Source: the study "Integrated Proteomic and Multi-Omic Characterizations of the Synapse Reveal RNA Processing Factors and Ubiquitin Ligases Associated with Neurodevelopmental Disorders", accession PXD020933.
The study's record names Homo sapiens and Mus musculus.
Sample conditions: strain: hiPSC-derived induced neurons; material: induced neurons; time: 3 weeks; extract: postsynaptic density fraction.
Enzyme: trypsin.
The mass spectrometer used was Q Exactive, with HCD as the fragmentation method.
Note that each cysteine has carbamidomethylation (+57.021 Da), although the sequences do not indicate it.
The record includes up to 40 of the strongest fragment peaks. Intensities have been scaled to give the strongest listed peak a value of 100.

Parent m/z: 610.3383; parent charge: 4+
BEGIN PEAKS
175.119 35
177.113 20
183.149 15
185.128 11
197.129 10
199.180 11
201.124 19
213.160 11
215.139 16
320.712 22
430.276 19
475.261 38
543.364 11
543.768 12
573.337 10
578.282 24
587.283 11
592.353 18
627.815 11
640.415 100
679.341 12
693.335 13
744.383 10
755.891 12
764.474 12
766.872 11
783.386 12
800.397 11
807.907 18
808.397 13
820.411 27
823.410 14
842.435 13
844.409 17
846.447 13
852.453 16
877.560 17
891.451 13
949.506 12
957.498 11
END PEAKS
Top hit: RHFSSAGTIESVNLDAIPLAIAR 90%
Modified residues: none | Molecular formula: C107H176N32O33 | Mass error: +6.7 ppm | Explained intensity: 49% | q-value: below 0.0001 | Precursor neutral mass: 2437.324 Da | Residues whose order the peaks leave open: R1-T8, V12-D15, A16-I17, A20-A22
Identified fragments:
BEGIN PEAKS
175.119 35 (y1)
177.113 20 (?)
183.149 15 (?)
185.128 11 (internal-AI)
197.129 10 (internal-TI-H2O)
199.180 11 (?)
201.124 19 (?)
213.160 11 (?)
215.139 16 (internal-TI)
320.712 22 (y6^2)
430.276 19 (y4)
475.261 38 (?)
543.364 11 (y5)
543.768 12 (b10^2)
573.337 10 (?)
578.282 24 (b11-H2O^2)
587.283 11 (b11^2)
592.353 18 (?)
627.815 11 (b12-H2O^2)
640.415 100 (y6)
679.341 12 (?)
693.335 13 (?)
744.383 10 (?)
755.891 12 (?)
764.474 12 (?)
766.872 11 (?)
783.386 12 (?)
800.397 11 (?)
807.907 18 (b15^2)
808.397 13 (?)
820.411 27 (?)
823.410 14 (?)
842.435 13 (?)
844.409 17 (b8)
846.447 13 (?)
852.453 16 (?)
877.560 17 (?)
891.451 13 (b17-NH3^2)
949.506 12 (?)
957.498 11 (b9)
END PEAKS